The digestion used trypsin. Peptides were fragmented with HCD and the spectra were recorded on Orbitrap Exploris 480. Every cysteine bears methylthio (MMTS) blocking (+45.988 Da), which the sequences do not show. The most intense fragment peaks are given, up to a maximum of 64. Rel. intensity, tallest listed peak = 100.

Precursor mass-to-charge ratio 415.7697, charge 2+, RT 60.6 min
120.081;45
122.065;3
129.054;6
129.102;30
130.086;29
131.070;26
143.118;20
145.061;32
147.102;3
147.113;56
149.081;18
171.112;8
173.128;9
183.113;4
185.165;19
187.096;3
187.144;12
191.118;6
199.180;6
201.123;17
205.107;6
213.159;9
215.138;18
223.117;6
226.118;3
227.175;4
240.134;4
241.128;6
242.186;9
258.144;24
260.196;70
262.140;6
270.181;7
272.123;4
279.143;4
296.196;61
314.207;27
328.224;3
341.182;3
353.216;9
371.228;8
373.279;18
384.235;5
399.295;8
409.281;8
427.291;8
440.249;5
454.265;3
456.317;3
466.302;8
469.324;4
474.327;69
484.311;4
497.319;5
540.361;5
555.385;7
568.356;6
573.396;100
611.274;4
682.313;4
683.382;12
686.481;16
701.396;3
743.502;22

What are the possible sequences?
  SGIVTIIK (almost certain)

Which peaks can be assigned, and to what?
129.102	y1-H2O
130.086	y1-NH3
143.118	internal GI-CO
145.061	b2
147.113	y1
171.112	internal GI
173.128	internal VT-CO
183.113	internal VT-H2O
185.165	internal IV-CO
187.144	internal TI-CO
199.180	internal II-CO
201.123	internal VT
213.159	internal IV
215.138	internal TI
227.175	internal II
240.134	b3-H2O
242.186	y2-H2O
258.144	b3
260.196	y2
270.181	internal GIV
296.196	internal IVT-H2O
314.207	internal IVT
328.224	internal TII
371.228	internal GIVT
373.279	y3
427.291	internal IVTI
440.249	b5-H2O
456.317	y4-H2O
474.327	y4
555.385	y5-H2O
573.396	y5
686.481	y6
743.502	y7

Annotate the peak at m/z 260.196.
m/z 260.196: y2, the last 2 residues (IK), charge 1+.

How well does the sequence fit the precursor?
The calculated m/z is 415.7709, so the error is -3.0 ppm.

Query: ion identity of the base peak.
m/z: 573.396 | Ion: y5 | Description: the last 5 residues (VTIIK), charge 1+

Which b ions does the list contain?
b2 and b3.